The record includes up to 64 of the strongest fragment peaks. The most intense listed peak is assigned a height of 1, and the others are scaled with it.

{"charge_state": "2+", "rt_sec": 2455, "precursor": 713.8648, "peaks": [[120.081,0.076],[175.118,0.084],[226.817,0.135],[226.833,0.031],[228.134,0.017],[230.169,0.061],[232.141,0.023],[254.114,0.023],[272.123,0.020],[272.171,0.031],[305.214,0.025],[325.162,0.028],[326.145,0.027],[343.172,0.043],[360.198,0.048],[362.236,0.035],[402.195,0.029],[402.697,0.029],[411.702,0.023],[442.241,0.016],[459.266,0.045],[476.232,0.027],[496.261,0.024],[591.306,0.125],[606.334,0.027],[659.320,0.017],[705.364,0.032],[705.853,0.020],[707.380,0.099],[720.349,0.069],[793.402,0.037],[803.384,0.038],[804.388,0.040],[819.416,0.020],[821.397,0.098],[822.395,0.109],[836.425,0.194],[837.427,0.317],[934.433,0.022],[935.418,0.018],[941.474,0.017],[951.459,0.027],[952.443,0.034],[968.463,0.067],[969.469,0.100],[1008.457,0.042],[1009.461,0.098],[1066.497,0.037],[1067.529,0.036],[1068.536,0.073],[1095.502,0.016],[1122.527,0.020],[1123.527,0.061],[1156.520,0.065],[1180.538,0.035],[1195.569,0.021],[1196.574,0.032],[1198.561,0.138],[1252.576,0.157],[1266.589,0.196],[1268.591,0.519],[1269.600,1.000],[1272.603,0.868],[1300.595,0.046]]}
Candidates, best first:
1. [TMTpro]-GGGDETFVQGR (confident, 99%)
Calculated mass: 1425.7173 Da | Mass error: -1.6 ppm | Intensity explained: 21% | Bonds covered: 9 of 10 | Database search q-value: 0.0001 | Order not fixed by the main ion series: none
Fragment matches:
836.43 → y7
591.31 → b4
707.38 → y6
821.40 → b6
175.12 → y1
120.08 → immonium F
720.35 → b5
968.46 → b7
360.20 → y3
459.27 → y4
343.17 → y3-NH3
803.38 → b6-H2O
793.40 → a6
1067.53 → b8
362.24 → b1
606.33 → y5
951.46 → y8
476.23 → y8++
305.21 → tag ion
232.14 → y2
934.43 → y8-NH3
442.24 → y4-NH3

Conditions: Digestion enzyme: trypsin. For these measurements the instrument was Orbitrap Fusion Lumos.